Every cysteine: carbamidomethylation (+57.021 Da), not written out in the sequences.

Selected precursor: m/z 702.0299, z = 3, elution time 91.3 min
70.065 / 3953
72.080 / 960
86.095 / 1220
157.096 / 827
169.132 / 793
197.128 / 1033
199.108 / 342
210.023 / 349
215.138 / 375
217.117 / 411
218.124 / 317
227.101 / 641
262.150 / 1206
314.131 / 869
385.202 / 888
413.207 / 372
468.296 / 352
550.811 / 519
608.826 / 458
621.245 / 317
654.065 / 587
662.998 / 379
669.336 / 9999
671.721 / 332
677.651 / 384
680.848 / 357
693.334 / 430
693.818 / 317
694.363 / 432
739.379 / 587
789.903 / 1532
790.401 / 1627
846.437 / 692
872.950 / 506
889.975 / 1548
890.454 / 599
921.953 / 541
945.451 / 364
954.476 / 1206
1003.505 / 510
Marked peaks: 262.150 = y2, 550.811 = y9^2, 739.379 = y12^2, 789.903 = y13^2, 846.437 = y14^2, 889.975 = y15^2, 954.476 = y16^2, 197.128 = b2, 413.207 = b4, 921.953 = b16^2, 169.132 = a2, 199.108 = int. PE-CO, 215.138 = int. LT, 227.101 = int. PE, 385.202 = int. RPM, 70.065 = Imm-P, 72.080 = Imm-V, 86.095 = Imm-L/I, 790.401 = y13^2 isotope
Best hit: VPESLTFDDVLLRPMESR [good]
Formula: C92H150N24O30S; Monoisotopic mass: 2103.0670 Da; Mass error: +0.4 ppm; Share of listed intensity explained: 51%; Cleavages seen: 7 of 17; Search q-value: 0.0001; Species: Haloferax mediterranei; Measured neutral mass: 2103.068 Da; Order not shown by the fragments: V1-P2, F7-D9, V10-E16, S17-R18

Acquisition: The sample analysed here came from Haloferax mediterranei ATCC 33500. Sample conditions: strain: R-4 (ATCC 33500); material: membrane fraction (detergent micelles); genotype: wild type; treatment: anaerobic with 50 mM nitrate (denitrifying); time: 6 days anaerobic incubation; medium: 20% salt water with 0.5% yeast extract; extract: Triton X-100 solubilised membrane proteins; method: reversed-phase peptide LC, positive ESI QTOF, Auto MS/MS. Enzymatic digestion was performed using trypsin. Fragmentation was carried out by CID.